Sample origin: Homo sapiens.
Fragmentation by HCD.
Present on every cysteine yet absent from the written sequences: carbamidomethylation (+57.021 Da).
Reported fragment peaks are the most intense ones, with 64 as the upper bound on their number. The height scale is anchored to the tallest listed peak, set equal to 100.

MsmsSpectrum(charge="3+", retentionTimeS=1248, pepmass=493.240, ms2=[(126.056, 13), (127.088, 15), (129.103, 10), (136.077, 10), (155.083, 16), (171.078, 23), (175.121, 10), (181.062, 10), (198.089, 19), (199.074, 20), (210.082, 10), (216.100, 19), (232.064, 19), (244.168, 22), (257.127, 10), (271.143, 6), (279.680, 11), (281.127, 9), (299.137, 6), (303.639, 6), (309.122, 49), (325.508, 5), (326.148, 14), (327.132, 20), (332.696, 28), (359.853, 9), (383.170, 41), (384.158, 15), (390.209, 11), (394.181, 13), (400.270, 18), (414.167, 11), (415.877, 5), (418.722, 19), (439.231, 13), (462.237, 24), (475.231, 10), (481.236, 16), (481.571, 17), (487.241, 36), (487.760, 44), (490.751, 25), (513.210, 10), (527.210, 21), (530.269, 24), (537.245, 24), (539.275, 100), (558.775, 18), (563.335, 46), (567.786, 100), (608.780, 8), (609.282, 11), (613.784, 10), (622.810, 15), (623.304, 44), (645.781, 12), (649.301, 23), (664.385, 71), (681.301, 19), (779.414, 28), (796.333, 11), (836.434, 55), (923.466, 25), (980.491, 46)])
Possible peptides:
1. QSQGPGSGDTYRPK 99%
PTMs: none
Chemical formula: C61H96N20O23
Calculated mass: 1476.6957 Da
Bond coverage: 11 of 13
Neutral mass: 1476.698 Da
Stretches of unproven order: Q1-S2, P13-K14
Identified fragments: 539.275 (y10(2+)) | 567.786 (y11(2+)) | 664.385 (y5) | 836.434 (y7) | 563.335 (y4) | 980.491 (y9) | 623.304 (y12-NH3(2+)) | 383.170 (b4-H2O) | 487.241 (parent-H2O(3+)) | 779.414 (y6) | 332.696 (y5(2+)) | 923.466 (y8) | 490.751 (y9(2+)) | 530.269 (y10-H2O(2+)) | 537.245 (b6-H2O) | 462.237 (y8(2+)) | 244.168 (y2) | 327.132 (b3-NH3) | 199.074 (b2-NH3) | 198.089 (b2-H2O) | 216.100 (b2) | 418.722 (y7(2+)) | 681.301 (b8-H2O) | 400.270 (y3) | 558.775 (y11-H2O(2+)) | 155.083 (internal-GP) | 384.158 (b4-NH3) | 127.088 (internal-GP-CO) | 622.810 (y12-H2O(2+)) | 326.148 (b3-H2O) | 796.333 (b9-H2O) | 390.209 (y6(2+)) | 414.167 (internal-PGSGD) | 609.282 (b12-H2O(2+)+i) | 129.103 (y1-H2O) | 136.077 (immonium Y) | 608.780 (b12-H2O(2+)) | 299.137 (internal-GPGS)